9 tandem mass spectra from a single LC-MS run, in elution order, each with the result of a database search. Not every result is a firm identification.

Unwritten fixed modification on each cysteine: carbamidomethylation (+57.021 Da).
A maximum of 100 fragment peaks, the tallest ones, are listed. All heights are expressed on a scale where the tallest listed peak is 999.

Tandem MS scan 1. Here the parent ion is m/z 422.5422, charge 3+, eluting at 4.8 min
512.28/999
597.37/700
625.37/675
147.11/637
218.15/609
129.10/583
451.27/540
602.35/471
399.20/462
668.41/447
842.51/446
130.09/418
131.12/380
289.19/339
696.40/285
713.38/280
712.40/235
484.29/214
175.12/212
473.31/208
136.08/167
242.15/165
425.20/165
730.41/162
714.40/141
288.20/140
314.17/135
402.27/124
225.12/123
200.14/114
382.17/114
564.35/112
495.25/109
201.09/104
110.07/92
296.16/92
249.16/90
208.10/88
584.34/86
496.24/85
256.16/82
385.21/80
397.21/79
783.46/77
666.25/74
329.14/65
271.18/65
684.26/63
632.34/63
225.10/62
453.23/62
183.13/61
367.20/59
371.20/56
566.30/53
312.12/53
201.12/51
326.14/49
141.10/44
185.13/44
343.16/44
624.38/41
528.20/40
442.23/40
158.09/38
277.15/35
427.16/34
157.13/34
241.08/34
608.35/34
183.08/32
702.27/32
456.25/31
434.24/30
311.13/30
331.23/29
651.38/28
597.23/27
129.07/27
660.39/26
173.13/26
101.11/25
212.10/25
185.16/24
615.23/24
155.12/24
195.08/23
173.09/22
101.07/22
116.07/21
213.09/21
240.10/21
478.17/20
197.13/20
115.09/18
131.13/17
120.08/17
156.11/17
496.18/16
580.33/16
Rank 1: TSHSDSSIYLR
ID confidence: 80%
Lower-ranked matches: TSHSDSSIYIR (prob. 10%)
Marked peaks, taking the likeliest candidate:
- Imm-H, 110.07
- Imm-Y, 136.08
- y(1)-NH3, 158.09
- y(1), 175.12
- y(2)-NH3, 271.18
- y(2), 288.20
- b(3), 326.14
- y(3)-NH3, 434.24
- y(3), 451.27
- b(5), 528.20
- y(4), 564.35
- b(6)-H2O, 597.23
- b(6), 615.23
- y(5), 651.38
- b(7)-H2O, 684.26
- b(7), 702.27

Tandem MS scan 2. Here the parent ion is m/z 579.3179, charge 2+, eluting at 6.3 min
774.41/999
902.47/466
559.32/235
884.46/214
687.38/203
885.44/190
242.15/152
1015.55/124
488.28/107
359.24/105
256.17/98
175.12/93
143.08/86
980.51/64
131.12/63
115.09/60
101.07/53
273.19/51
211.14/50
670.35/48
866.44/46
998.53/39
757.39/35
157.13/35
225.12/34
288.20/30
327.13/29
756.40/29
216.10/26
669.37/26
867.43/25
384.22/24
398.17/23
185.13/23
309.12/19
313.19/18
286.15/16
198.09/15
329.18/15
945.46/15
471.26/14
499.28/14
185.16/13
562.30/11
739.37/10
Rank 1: AALQSQAEALR
ID confidence: 99%
PTMs: none
Monoisotopic mass: 1156.6200 Da
Marked peaks:
- Imm-Q, 101.07
- a(2), 115.09
- b(2), 143.08
- int(AL-CO), 157.13
- y(1), 175.12
- int(AL), 185.13
- int(QS-H2O), 198.09
- int(QS), 216.10
- int(LQ), 242.15
- b(3), 256.17
- y(2), 288.20
- int(ALQ), 313.19
- int(LQS), 329.18
- y(3), 359.24
- b(4), 384.22
- b(5), 471.26
- y(4), 488.28
- y(9)-H2O++, 499.28
- y(5), 559.32
- y(6)-H2O, 669.37
- b(7), 670.35
- y(6), 687.38
- y(7)-H2O, 756.40
- y(7)-NH3, 757.39
- y(7), 774.41
- y(8)-H2O, 884.46
- y(8)-NH3, 885.44
- y(8), 902.47
- y(9)-NH3, 998.53
- y(9), 1015.55

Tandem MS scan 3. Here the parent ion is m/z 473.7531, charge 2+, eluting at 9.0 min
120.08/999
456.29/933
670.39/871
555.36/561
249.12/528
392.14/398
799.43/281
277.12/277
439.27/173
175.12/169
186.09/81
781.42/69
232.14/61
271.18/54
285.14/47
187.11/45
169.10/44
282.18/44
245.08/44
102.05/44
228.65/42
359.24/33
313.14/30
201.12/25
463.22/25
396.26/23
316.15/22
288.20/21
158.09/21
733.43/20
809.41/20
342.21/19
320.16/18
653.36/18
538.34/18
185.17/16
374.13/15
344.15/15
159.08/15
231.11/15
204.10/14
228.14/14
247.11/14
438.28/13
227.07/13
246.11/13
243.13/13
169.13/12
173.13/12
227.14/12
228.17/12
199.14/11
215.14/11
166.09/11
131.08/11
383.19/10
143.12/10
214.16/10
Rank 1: FEDVPALR
ID confidence: 99%
PTMs: none
Monoisotopic mass: 945.4920 Da
Marked peaks:
- Imm-E, 102.05
- Imm-F, 120.08
- y(1)-NH3, 158.09
- int(PA), 169.10
- y(1), 175.12
- int(ED-H2O), 227.07
- y(4)++, 228.65
- int(ED), 245.08
- a(2), 249.12
- y(2)-NH3, 271.18
- b(2), 277.12
- int(PAL), 282.18
- y(2), 288.20
- y(3)-NH3, 342.21
- y(3), 359.24
- b(3)-H2O, 374.13
- int(DVPA), 383.19
- b(3), 392.14
- y(4)-H2O, 438.28
- y(4)-NH3, 439.27
- y(4), 456.29
- y(5)-NH3, 538.34
- y(5), 555.36
- y(6)-NH3, 653.36
- y(6), 670.39
- y(7)-H2O, 781.42
- y(7), 799.43

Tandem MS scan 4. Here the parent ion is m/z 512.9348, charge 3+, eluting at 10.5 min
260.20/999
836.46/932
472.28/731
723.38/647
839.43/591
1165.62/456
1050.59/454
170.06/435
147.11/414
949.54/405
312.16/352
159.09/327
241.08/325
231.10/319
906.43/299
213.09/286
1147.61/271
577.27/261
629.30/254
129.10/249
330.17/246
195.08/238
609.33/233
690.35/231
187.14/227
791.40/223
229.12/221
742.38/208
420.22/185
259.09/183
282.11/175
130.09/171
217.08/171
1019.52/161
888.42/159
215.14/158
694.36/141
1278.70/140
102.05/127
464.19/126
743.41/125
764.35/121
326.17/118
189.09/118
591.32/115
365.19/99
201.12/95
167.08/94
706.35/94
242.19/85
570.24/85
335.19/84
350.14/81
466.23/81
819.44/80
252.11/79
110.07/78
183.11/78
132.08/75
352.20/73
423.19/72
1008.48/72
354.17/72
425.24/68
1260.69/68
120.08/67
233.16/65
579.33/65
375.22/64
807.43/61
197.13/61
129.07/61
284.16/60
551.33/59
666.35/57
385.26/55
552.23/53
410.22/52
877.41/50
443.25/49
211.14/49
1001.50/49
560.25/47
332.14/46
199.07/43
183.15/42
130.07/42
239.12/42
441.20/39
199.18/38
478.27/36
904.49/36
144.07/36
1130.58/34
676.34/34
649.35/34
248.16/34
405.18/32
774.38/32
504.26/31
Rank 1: EELDTLLNHPDIK
ID confidence: 99%
PTMs: none
Monoisotopic mass: 1535.7831 Da
Marked peaks:
- a(1), 102.05
- Imm-H, 110.07
- y(1)-H2O, 129.10
- y(1)-NH3, 130.09
- y(1), 147.11
- int(TL-CO), 187.14
- int(DT-CO), 189.09
- int(TL-H2O), 197.13
- int(DT-H2O), 199.07
- int(LD-CO), 201.12
- int(PD), 213.09
- int(TL), 215.14
- int(DT), 217.08
- int(LD), 229.12
- a(2), 231.10
- b(2)-H2O, 241.08
- y(2)-H2O, 242.19
- int(NH), 252.11
- b(2), 259.09
- y(2), 260.20
- int(LDT-H2O), 312.16
- int(PDI), 326.17
- int(LDT), 330.17
- int(HPD), 350.14
- b(3)-H2O, 354.17
- int(LNH), 365.19
- y(3), 375.22
- y(7)-NH3++, 410.22
- int(LDTL), 443.25
- int(NHPD), 464.19
- y(4), 472.28
- int(LLNH), 478.27
- b(5)-H2O, 570.24
- y(5)-H2O, 591.32
- y(5), 609.33
- y(6)-NH3, 706.35
- y(6), 723.38
- y(7)-NH3, 819.44
- y(7), 836.46
- y(8), 949.54
- y(9), 1050.59
- y(10)-H2O, 1147.61
- y(10), 1165.62
- y(11)-H2O, 1260.69
- y(11), 1278.70

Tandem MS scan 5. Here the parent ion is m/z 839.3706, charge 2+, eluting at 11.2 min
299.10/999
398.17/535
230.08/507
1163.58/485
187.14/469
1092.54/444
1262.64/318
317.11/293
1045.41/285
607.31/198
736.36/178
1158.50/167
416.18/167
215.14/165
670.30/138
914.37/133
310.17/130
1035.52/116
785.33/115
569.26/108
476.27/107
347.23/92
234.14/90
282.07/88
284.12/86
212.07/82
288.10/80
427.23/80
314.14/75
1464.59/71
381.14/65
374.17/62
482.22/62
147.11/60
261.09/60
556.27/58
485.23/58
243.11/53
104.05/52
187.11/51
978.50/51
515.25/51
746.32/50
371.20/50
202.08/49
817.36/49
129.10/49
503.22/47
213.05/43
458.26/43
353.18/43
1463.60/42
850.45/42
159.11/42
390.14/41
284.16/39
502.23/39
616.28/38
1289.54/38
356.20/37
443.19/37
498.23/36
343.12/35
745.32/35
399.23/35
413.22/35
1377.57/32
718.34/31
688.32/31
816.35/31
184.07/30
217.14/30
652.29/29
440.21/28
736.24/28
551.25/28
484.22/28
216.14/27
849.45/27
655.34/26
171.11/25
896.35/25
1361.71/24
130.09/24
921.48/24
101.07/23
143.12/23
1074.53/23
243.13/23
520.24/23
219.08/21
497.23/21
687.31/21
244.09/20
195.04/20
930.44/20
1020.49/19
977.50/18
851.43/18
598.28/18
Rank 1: TLSSMIMEDTSGDYK
ID confidence: 99%
PTMs: none
Monoisotopic mass: 1676.7273 Da
Marked peaks:
- Imm-M, 104.05
- y(1)-H2O, 129.10
- y(1)-NH3, 130.09
- y(1), 147.11
- a(2), 187.14
- b(2), 215.14
- b(3)-H2O, 284.16
- y(2), 310.17
- int(IME), 374.17
- y(4), 482.22
- b(5)-H2O, 502.23
- b(5), 520.24
- y(5)-H2O, 551.25
- y(5), 569.26
- y(6)-H2O, 652.29
- y(6), 670.30
- y(7), 785.33
- y(8)-H2O, 896.35
- y(8), 914.37
- y(9), 1045.41
- y(10), 1158.50
- y(11), 1289.54
- y(13), 1463.60

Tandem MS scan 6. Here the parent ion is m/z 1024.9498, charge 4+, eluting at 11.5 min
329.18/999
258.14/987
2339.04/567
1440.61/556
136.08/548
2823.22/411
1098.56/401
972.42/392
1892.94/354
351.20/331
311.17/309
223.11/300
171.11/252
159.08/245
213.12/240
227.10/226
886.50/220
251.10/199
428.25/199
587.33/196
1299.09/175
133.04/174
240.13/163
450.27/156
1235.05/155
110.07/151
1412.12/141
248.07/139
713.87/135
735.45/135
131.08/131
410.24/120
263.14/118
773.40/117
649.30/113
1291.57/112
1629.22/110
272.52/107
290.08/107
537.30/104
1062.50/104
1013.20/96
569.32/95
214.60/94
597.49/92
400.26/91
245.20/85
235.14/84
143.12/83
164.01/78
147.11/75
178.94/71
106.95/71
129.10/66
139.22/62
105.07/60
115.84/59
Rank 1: SAVAVYSYSCEGPEEESEDDSHLEGRDPDIWHVGFK
ID confidence: 90%
PTMs: only the fixed ones
Monoisotopic mass: 4095.7705 Da
Marked peaks:
- Imm-H, 110.07
- y(1)-H2O, 129.10
- a(2), 131.08
- Imm-C(cam), 133.04
- Imm-Y, 136.08
- int(AV-CO), 143.12
- y(1), 147.11
- b(2), 159.08
- int(AV), 171.11
- int(YS-CO), 223.11
- int(PE), 227.10
- b(3)-H2O, 240.13
- int(SC), 248.07
- int(YS), 251.10
- b(3), 258.14
- int(CE), 290.08
- b(4)-H2O, 311.17
- b(4), 329.18
- y(3), 351.20
- a(5), 400.26
- b(5)-H2O, 410.24
- b(5), 428.25
- y(4), 450.27
- y(5), 587.33
- int(PDIWH), 649.30
- y(12)++, 713.87
- y(6), 773.40
- y(7), 886.50
- y(9), 1098.56
- y(22)++, 1299.09
- y(24)++, 1412.12
- y(25)++, 1440.61
- y(16), 1892.94
- y(20), 2339.04
- y(24), 2823.22

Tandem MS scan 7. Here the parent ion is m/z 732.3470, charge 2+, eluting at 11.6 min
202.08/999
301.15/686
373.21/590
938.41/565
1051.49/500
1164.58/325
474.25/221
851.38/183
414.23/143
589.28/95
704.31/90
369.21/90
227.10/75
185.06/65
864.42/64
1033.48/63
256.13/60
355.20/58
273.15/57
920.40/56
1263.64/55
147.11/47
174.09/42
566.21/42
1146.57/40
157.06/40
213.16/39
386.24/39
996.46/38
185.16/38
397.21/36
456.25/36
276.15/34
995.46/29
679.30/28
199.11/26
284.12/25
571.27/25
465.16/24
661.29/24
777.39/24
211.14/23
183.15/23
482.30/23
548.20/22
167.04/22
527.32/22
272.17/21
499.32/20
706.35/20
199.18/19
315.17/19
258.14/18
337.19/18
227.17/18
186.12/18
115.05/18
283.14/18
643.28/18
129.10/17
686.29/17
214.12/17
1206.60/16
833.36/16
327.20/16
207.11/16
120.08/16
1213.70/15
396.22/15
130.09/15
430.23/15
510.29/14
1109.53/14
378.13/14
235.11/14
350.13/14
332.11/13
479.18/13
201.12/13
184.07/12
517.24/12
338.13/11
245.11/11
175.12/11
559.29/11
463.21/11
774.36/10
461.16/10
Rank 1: EEPLMSAFASEPR
ID confidence: 90%
PTMs: none
Monoisotopic mass: 1462.6762 Da
Marked peaks:
- Imm-F, 120.08
- y(1), 175.12
- y(2), 272.17
- b(3)-H2O, 338.13
- y(5), 559.29
- y(6), 706.35
- y(7), 777.39
- y(8), 864.42
- y(9), 995.46

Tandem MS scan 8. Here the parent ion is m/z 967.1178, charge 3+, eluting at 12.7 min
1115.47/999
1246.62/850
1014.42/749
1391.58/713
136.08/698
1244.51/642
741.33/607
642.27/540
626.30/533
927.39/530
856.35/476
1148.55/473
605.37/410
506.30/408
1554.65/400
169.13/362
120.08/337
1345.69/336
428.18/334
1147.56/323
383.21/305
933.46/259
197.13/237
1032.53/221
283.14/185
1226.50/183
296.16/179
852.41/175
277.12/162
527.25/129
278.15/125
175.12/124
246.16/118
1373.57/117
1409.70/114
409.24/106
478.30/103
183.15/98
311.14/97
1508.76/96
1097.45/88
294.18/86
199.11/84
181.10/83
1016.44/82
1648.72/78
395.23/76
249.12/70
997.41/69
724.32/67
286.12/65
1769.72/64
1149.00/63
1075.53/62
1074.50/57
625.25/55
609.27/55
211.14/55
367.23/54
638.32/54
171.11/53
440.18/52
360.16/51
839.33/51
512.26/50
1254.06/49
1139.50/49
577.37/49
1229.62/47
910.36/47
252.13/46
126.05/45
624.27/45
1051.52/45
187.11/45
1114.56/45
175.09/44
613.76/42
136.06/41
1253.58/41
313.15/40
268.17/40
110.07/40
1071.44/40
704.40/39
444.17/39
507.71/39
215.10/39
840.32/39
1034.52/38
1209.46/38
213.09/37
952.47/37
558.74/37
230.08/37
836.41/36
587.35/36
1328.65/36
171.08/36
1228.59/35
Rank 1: VPPTPLPTNDVDVYFETSADDNEHAR
ID confidence: 98%
PTMs: none
Monoisotopic mass: 2898.3308 Da
Marked peaks:
- Imm-H, 110.07
- Imm-F, 120.08
- Imm-Y, 136.08
- a(2), 169.13
- int(PT-CO), 171.11
- y(1), 175.12
- int(PT-H2O), 181.10
- int(PL-CO), 183.15
- int(DV-CO), 187.11
- b(2), 197.13
- int(PT), 199.11
- int(PL), 211.14
- int(DV), 215.10
- int(ND), 230.08
- y(2), 246.16
- int(FE-CO), 249.12
- int(FE), 277.12
- int(PPT-H2O), 278.15
- int(YF-CO), 283.14
- b(3), 294.18
- int(PPT), 296.16
- int(YF), 311.14
- int(PTN), 313.15
- a(4), 367.23
- y(3), 383.21
- b(4), 395.23
- int(PTPL), 409.24
- int(PTND), 428.18
- int(YFE), 440.18
- int(NDVD), 444.17
- int(PPTPL), 506.30
- y(9)++, 507.71
- y(4), 512.26
- int(PTNDV), 527.25
- a(6), 577.37
- b(6)-H2O, 587.35
- b(6), 605.37
- y(5)-NH3, 609.27
- y(11)-H2O++, 613.76
- y(5), 626.30
- int(PTNDVD), 642.27
- y(6), 741.33
- y(7)-NH3, 839.33
- y(7), 856.35
- y(8)-NH3, 910.36
- y(8), 927.39
- y(9)-NH3, 997.41
- y(9), 1014.42
- b(10), 1032.53
- y(10)-H2O, 1097.45
- y(10), 1115.47
- y(11)-H2O, 1226.50
- y(11), 1244.51
- b(12), 1246.62
- b(13)-NH3, 1328.65
- b(13), 1345.69
- y(12)-H2O, 1373.57
- y(12), 1391.58
- b(14), 1508.76
- y(13), 1554.65

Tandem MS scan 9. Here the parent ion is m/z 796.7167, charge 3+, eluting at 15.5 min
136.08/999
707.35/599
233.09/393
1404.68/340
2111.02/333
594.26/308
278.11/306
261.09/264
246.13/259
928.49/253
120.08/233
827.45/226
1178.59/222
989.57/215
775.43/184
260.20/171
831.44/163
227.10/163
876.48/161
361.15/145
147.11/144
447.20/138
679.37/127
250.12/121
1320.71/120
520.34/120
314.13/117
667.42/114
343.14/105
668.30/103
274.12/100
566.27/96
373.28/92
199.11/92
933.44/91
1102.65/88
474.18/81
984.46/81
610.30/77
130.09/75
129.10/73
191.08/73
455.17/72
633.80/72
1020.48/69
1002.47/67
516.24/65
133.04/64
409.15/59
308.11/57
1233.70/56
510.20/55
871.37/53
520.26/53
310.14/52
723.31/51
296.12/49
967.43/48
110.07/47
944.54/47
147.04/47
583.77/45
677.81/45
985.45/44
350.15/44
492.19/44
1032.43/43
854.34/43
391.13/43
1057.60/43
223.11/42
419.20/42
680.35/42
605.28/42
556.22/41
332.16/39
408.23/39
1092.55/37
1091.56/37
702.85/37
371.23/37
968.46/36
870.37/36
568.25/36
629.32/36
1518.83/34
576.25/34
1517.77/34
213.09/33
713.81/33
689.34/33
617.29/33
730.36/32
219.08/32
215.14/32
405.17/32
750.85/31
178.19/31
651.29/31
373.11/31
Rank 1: YNPPDHFLPESYTCFFLLK
ID confidence: 99%
PTMs: only the fixed ones
Monoisotopic mass: 2387.1296 Da
Marked peaks:
- Imm-H, 110.07
- Imm-F, 120.08
- y(1)-H2O, 129.10
- y(1)-NH3, 130.09
- Imm-C(cam), 133.04
- Imm-Y, 136.08
- y(1), 147.11
- int(PE-CO), 199.11
- int(PD), 213.09
- int(PE), 227.10
- a(2), 250.12
- y(2), 260.20
- b(2)-NH3, 261.09
- b(2), 278.11
- int(PES-H2O), 296.12
- int(CF), 308.11
- int(PPD), 310.14
- int(PES), 314.13
- int(PDH), 350.15
- y(3), 373.28
- int(FFL), 408.23
- int(TCF), 409.15
- int(PPDH), 447.20
- int(CFF), 455.17
- y(4), 520.34
- int(TCFF), 556.22
- int(CFFL), 568.25
- int(PPDHF), 594.26
- int(PDHFL), 610.30
- y(5), 667.42
- y(11)++, 702.85
- int(PPDHFL), 707.35
- y(6), 827.45
- b(7)-NH3, 854.34
- b(7), 871.37
- y(7), 928.49
- b(8)-NH3, 967.43
- b(8), 984.46
- y(8), 1091.56
- y(9), 1178.59
- y(11), 1404.68
- y(12), 1517.77
- y(17), 2111.02

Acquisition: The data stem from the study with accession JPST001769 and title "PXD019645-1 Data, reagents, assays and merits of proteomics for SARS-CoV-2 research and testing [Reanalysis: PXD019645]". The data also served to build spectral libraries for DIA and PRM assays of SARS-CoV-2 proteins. Digestion protease: trypsin. The instrument was Orbitrap Fusion Lumos.